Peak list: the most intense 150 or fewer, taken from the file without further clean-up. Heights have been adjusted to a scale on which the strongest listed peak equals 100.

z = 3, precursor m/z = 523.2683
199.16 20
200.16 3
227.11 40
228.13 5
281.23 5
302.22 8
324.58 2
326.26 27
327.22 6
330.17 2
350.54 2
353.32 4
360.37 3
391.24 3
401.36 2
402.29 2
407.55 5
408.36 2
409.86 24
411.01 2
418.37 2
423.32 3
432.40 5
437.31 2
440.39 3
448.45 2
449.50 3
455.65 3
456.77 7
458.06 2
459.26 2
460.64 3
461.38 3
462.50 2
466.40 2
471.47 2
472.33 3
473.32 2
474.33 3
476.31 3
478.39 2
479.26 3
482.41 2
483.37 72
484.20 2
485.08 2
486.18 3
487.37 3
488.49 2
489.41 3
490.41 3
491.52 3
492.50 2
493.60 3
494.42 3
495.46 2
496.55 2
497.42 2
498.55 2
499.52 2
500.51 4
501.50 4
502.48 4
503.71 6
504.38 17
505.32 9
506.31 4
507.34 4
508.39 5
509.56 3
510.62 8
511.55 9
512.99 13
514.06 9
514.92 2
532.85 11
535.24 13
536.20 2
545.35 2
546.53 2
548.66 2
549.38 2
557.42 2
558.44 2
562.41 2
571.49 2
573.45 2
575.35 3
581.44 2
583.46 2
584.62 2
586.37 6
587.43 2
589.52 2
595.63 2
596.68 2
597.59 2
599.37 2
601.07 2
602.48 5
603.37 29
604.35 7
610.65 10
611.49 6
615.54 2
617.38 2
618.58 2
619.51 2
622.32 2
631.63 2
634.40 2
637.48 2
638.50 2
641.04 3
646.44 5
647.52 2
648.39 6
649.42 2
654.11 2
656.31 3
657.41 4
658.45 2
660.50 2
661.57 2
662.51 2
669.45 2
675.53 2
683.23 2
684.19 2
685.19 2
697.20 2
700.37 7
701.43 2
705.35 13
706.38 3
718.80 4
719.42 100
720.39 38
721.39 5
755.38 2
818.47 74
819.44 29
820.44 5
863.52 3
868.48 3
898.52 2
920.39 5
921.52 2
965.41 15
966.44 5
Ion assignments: 302.22: b5++ | 391.24: b3+ | 483.37: y9++ | 504.38: b4+ | 532.85: y10++ | 535.24: y5+ | 536.20: y5+ isotope | 603.37: b5+ | 604.35: b5+ isotope | 648.39: y6+ | 649.42: y6+ isotope | 700.37: b6+ | 701.43: b6+ isotope | 705.35: y7+ | 706.38: y7+ isotope | 863.52: b7+ | 868.48: y8+ | 965.41: y9+ | 966.44: y9+ isotope
Plausible peptides:
1. LYNIVPYGIDESGK (prob. 99%)
PTMs: none
Calculated mass: 1566.7930 Da
Bonds covered: 7 of 13
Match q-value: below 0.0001

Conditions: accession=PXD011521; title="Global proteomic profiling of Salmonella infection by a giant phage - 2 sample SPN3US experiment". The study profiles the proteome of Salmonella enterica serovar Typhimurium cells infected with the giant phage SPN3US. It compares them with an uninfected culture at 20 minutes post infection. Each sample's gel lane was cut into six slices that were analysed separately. Enzyme used for proteolysis: trypsin. These spectra were measured on LTQ Orbitrap Velos. Fragments were measured at unit resolution, so match them within 0.5 m/z.